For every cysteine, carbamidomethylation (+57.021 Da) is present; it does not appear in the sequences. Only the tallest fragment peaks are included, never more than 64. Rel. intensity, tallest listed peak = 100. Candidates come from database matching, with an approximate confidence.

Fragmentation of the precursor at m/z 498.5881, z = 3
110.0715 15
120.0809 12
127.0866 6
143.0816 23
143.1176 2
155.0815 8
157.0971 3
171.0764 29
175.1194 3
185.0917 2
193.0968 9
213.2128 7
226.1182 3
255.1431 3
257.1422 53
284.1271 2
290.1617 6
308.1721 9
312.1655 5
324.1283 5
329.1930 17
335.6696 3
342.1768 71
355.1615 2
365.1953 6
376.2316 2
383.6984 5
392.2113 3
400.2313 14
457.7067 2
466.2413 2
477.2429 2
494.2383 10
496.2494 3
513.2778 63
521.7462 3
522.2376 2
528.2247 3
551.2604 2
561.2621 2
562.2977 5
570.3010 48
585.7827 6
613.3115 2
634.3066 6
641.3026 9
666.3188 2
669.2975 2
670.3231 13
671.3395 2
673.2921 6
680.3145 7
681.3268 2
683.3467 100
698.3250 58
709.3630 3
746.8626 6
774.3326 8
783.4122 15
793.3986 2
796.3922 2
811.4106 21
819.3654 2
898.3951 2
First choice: GLHGEFGLP[Oxidation]GP[Oxidation]AGPR
Estimated probability: 0.90
Other possibilities: n/a
Modifications: oxidation on P9 and oxidation on P11 | Theoretical neutral mass: 1492.7423 Da | Error: +0.1 ppm | Intensity explained: 85% | Backbone bonds with an ion: 11 of 14 | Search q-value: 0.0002 | Protein match: Collagen alpha-2(I) chain (COL1A2, P08123) | Position in protein: 574-588 | Protein's organism: Homo sapiens | Observed mass: 1492.742 Da
Fragment annotation:
683.35	y7
342.18	y7++
513.28	y5
698.33	b7
257.14	y5++
570.30	y6
171.08	int. P[Oxidation]G
143.08	int. P[Oxidation]G-CO
811.41	b8
329.19	y3
783.41	a8
110.07	imm H
400.23	y4
120.08	imm F
494.24	b5
641.30	b6
308.17	b3
155.08	int. GP
680.31	b7-H2O
290.16	b3-H2O
365.20	b4
127.09	int. GP-CO
312.17	y3-NH3
324.13	int. HGE
255.14	y2-NH3
226.12	int. AGP
175.12	y1
496.25	y5-NH3
157.10	int. P[Oxidation]A-CO
793.40	b8-H2O
666.32	y7-NH3
613.31	a6
355.16	int. P[Oxidation]GP[Oxidation]A
185.09	int. P[Oxidation]A
466.24	a5
143.12	a2

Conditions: Source species: Homo sapiens. Conditions of this sample: material: dermis (de-epithelialized skin); extract: 4 M guanidine hydrochloride (integral ECM fraction). The peptides come from proteins digested with trypsin. The mass spectrometer used for acquisition was Q Exactive.